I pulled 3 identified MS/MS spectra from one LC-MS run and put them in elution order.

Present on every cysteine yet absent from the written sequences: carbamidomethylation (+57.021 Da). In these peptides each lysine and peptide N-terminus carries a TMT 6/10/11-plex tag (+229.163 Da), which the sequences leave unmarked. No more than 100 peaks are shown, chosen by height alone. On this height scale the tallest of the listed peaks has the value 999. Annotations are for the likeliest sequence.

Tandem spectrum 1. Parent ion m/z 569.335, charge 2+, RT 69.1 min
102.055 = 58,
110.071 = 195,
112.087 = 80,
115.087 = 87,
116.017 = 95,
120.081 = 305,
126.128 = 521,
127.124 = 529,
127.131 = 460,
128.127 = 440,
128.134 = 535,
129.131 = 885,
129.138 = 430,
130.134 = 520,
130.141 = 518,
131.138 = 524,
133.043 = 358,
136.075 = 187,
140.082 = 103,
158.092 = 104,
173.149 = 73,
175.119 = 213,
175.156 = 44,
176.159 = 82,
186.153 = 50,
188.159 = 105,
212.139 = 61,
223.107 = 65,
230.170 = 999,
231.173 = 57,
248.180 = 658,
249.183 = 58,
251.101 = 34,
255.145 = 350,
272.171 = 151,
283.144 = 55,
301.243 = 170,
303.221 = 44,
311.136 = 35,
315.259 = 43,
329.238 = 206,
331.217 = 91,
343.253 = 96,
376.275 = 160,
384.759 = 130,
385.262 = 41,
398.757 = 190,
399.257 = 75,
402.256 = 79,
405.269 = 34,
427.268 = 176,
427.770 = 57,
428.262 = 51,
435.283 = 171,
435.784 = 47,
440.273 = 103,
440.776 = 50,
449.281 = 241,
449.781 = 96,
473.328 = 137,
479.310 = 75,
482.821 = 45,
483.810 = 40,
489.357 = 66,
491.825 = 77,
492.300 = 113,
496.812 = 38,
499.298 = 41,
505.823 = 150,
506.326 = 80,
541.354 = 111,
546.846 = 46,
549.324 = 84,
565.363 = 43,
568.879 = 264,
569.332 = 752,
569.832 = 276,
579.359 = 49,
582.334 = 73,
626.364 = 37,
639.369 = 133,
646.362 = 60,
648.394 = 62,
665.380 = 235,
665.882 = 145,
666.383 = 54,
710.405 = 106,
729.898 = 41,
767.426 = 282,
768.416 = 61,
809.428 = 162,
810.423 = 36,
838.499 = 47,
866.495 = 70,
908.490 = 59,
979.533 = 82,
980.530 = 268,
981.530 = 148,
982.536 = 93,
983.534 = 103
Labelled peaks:
R-NH3 immonium 112.09
F immonium 120.08
reporter ion 126.13
reporter ion 127.12
reporter ion 127.13
reporter ion 128.13
reporter ion 128.13
reporter ion 129.13
reporter ion 129.14
reporter ion 130.13
reporter ion 130.14
reporter ion 131.14
Y immonium 136.08
y1-NH3 158.09
y1 175.12
cleaved tag 230.17
cleaved tag iso1 231.17
y2-NH3 255.15
y2 272.17
a1 301.24
b1 329.24
y4 428.26
b2 492.30
y5 499.30
p++ 569.33
p++ iso1 569.83
b3 639.37
y6 646.36
b4 710.41
b5 767.43
y7 809.43
a6 838.50
b6 866.50
Likeliest peptide: VYFAGVPR (99%)

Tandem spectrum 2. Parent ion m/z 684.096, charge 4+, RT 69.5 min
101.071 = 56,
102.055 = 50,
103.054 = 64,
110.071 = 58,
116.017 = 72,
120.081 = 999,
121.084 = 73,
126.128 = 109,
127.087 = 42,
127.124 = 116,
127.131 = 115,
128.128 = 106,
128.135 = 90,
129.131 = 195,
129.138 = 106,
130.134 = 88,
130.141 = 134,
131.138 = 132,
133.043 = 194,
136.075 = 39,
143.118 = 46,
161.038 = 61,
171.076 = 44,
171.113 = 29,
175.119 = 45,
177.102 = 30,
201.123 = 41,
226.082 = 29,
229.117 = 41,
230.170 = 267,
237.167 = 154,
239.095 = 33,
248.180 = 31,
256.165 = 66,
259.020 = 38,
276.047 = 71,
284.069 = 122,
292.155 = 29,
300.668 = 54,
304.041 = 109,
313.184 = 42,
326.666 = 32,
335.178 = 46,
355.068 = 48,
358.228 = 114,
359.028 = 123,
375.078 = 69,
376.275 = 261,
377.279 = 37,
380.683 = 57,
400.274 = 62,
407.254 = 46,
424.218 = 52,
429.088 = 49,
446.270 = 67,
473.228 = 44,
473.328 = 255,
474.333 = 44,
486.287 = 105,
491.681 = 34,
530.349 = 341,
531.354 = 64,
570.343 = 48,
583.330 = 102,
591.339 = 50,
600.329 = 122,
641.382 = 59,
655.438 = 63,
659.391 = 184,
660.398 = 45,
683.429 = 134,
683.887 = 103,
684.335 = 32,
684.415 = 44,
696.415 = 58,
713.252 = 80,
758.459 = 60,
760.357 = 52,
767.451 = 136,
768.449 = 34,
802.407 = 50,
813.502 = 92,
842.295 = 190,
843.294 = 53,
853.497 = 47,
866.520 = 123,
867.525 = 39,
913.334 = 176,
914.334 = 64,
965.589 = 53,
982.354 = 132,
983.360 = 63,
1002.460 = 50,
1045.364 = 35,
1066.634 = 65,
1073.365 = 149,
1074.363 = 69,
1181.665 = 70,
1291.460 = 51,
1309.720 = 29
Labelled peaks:
Q immonium 101.07
H immonium 110.07
F immonium 120.08
F immonium iso1 121.08
reporter ion 126.13
reporter ion 127.12
reporter ion 127.13
reporter ion 128.13
reporter ion 128.14
reporter ion 129.13
reporter ion 129.14
reporter ion 130.13
reporter ion 130.14
reporter ion 131.14
C(cam) immonium 133.04
y1 175.12
cleaved tag 230.17
b1 358.23
y4 446.27
b2 486.29
y5 583.33
y11++ 591.34
b3 600.33
y6 696.42
b4 760.36
y7 767.45
y7 iso1 768.45
y8 866.52
y8 iso1 867.53
y9 965.59
b7 1002.46
y10 1066.63
y11 1181.67
y12 1309.72
Likeliest peptide: QQNCQGGFSSTQDTVVALHALSR (99%)

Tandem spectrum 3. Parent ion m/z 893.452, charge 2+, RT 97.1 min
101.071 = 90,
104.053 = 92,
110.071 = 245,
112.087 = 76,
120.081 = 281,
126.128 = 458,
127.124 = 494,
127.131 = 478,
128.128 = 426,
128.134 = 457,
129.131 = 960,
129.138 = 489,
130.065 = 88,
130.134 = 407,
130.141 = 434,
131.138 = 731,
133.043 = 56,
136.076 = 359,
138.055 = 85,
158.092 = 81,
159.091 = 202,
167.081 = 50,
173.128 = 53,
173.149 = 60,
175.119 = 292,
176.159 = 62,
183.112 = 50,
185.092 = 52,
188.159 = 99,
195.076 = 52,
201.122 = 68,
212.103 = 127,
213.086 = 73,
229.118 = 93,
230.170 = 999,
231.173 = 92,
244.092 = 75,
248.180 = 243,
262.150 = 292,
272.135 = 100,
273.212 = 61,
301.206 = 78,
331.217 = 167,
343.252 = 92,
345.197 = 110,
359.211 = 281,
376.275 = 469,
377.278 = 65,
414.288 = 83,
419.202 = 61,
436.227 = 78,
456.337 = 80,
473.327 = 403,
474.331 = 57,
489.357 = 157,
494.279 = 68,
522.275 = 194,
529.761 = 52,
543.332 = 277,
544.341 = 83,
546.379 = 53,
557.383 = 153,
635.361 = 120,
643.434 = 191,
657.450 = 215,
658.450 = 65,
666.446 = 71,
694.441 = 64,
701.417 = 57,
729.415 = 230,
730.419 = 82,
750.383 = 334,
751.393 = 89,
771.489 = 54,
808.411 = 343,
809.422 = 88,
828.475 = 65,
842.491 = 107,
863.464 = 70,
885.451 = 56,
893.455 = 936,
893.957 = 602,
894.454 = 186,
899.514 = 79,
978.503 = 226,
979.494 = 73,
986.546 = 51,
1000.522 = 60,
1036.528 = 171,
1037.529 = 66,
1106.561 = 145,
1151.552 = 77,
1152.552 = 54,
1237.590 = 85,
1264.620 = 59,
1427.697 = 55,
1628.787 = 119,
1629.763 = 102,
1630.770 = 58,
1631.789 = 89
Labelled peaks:
Q immonium 101.07
M immonium 104.05
R-NH3 immonium 112.09
F immonium 120.08
reporter ion 126.13
reporter ion 127.12
reporter ion 127.13
reporter ion 128.13
reporter ion 128.13
reporter ion 129.13
reporter ion 129.14
reporter ion 130.13
reporter ion 130.14
reporter ion 131.14
Y immonium 136.08
y1-NH3 158.09
y1 175.12
cleaved tag 230.17
cleaved tag iso1 231.17
y2-NH3 272.14
a1 331.22
b1 359.21
y3-NH3 419.20
y3 436.23
a2 494.28
b2 522.28
b3 635.36
b4 750.38
b4 iso1 751.39
y6 808.41
b5 863.46
p++ 893.46
p++ iso1 893.96
p++ iso2 894.45
b6 978.50
y8 1036.53
y8 iso1 1037.53
b7 1106.56
y9 1151.55
y9 iso1 1152.55
b8 1237.59
y10 1264.62
y11 1427.70
Likeliest peptide: EYLDIDQMIFNR (99%)

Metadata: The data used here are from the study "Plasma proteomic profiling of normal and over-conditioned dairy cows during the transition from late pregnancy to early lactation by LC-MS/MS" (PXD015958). Species: Bos taurus. The study asks how the plasma proteome of dairy cows changes during the transition from late pregnancy to early lactation, and whether it differs between over-conditioned (high body condition score) and normal cows. Plasma from 5 cows per group at days -49, +7 and +21 relative to calving was measured by TMT 10plex quantitative proteomics, with a pooled internal standard in each plex. Plasma proteins reduced (DTT), alkylated (IAA), acetone-precipitated, trypsin-digested, TMT 10plex labelled with a pooled internal standard (126); nano-LC C18 120 min gradient, Q Exactive Plus, positive mode, DDA Top8, HCD. Sample conditions: strain: Holstein; material: blood plasma. Digest: trypsin. Source instrument: Q Exactive Plus.